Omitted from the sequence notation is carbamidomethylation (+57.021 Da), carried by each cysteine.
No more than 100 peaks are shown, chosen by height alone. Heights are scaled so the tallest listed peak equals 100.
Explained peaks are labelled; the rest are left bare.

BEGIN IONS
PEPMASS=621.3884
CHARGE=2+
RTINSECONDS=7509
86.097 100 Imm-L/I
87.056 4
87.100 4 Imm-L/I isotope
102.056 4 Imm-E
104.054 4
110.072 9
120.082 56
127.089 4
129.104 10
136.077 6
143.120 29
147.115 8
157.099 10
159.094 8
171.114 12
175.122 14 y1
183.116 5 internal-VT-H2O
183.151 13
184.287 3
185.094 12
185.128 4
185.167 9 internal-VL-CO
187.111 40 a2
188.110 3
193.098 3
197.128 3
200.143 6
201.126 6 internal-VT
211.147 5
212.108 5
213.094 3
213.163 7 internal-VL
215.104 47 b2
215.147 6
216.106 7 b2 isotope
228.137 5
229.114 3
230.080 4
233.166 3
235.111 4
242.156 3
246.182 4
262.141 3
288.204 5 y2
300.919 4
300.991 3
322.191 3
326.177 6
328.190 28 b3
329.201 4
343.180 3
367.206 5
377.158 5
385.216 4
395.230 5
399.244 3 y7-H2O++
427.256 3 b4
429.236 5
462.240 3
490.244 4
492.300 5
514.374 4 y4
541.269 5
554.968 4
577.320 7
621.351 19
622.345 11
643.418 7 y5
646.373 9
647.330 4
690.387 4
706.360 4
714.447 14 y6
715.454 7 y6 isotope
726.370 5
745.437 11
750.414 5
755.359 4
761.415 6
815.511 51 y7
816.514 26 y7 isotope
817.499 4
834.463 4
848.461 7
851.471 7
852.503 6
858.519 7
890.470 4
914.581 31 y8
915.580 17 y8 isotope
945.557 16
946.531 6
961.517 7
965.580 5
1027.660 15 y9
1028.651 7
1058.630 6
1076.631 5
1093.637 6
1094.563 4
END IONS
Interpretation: DVLVTAELILR
Reliability: near certain, 99%
PTMs: none | Elemental formula: C56H100N14O17 | Monoisotopic mass: 1240.7391 Da | Error: +18.6 ppm | Explained intensity: 47% | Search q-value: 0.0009 | Organism: Homo sapiens | Measured neutral mass: 1240.762 Da | Peptide ends: one end was not made by the enzyme

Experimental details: The sample was sourced from Homo sapiens. The sample: strain: HK-2; material: cells. For digestion, trypsin was used. Instrument and fragmentation method: Q Exactive, HCD.